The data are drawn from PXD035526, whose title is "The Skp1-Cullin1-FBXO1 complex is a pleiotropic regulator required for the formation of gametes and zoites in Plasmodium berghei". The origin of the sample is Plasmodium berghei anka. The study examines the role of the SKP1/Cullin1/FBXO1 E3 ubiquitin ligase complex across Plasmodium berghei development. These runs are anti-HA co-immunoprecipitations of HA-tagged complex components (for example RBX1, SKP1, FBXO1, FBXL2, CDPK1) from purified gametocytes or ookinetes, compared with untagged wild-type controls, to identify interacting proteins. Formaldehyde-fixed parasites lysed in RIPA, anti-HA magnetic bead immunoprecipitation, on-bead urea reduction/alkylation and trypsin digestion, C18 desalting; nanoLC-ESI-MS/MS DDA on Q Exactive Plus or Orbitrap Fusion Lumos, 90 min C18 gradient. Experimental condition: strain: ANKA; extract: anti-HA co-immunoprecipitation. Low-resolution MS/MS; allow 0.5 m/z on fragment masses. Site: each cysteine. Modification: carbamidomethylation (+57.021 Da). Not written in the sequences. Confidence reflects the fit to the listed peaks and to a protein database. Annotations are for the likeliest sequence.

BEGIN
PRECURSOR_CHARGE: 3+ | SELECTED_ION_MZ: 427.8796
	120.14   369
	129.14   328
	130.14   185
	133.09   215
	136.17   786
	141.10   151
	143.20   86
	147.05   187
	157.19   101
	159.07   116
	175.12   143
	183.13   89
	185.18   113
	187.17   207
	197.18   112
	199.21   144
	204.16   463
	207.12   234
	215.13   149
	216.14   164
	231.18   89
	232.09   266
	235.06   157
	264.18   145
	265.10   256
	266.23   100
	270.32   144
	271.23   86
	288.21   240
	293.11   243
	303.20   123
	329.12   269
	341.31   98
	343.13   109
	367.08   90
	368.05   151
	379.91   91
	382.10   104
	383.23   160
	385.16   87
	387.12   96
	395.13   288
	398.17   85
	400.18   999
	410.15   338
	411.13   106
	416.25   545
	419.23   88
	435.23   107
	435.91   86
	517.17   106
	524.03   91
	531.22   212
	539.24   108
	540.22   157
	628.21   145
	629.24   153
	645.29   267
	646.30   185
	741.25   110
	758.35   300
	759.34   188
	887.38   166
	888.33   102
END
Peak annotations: 147.05 is y1, 303.20 is y2, 416.25 is y3, 531.22 is y4, 645.29 is y5, 758.35 is y6, 379.91 is y6^2, 887.38 is y7, 232.09 is b2, 395.13 is b3, 524.03 is b4, 204.16 is a2, 367.08 is a3 or b6-18^2, 136.17 is immonium Y, 759.34 is y6 13C, 888.33 is y7 13C
ID: CAYELNDIRK
Est. probability: 99%
Chemical formula: C54H88N16O18S | Mass error: -1.1 ppm